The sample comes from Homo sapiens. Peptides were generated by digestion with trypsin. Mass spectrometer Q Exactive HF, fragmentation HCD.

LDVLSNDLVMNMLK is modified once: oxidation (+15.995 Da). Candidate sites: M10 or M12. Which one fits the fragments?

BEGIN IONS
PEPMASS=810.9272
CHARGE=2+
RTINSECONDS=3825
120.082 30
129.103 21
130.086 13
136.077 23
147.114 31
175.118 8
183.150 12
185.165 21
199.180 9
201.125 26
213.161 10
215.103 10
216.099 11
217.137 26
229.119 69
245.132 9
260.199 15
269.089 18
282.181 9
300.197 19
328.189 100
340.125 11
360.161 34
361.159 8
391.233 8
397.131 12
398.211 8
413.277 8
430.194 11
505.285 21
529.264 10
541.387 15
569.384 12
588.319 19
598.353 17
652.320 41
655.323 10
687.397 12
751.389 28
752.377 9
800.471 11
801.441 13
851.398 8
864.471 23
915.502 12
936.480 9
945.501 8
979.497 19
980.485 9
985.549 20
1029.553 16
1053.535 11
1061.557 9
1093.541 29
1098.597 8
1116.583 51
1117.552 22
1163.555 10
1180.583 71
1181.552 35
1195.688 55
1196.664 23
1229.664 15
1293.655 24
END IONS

The site that agrees with y3 at 391.233, y4 at 505.285 and b10 at 1116.583 is M10 and not M12. The modified site is M10, giving LDVLSNDLVM[Oxidation]NMLK.

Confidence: high
Identified fragments: 129.103 y1-18; 130.086 y1-17; 147.114 y1; 185.165 internal-VL-28; 201.125 a2; 213.161 internal-VL; 215.103 internal-DV; 229.119 b2; 260.199 y2; 300.197 a3; 328.189 b3; 361.159 internal-VM[Oxidation]N; 391.233 y3; 430.194 internal-LSND; 505.285 y4; 588.319 y5-64; 652.320 y5; 751.389 y6; 800.471 y7-64; 864.471 y7; 915.502 y8-64; 979.497 y8; 1093.541 y9; 1116.583 b10; 1163.555 y10-17; 1180.583 y10; 1229.664 y11-64; 1293.655 y11
Likely interfering peptide: MLDLYSQISSVPIGYSHPALLK/3 at m/z 811.44, with 245.132 b2; 360.161 b3; 851.398 b7; 985.549 y9; 1195.688 y11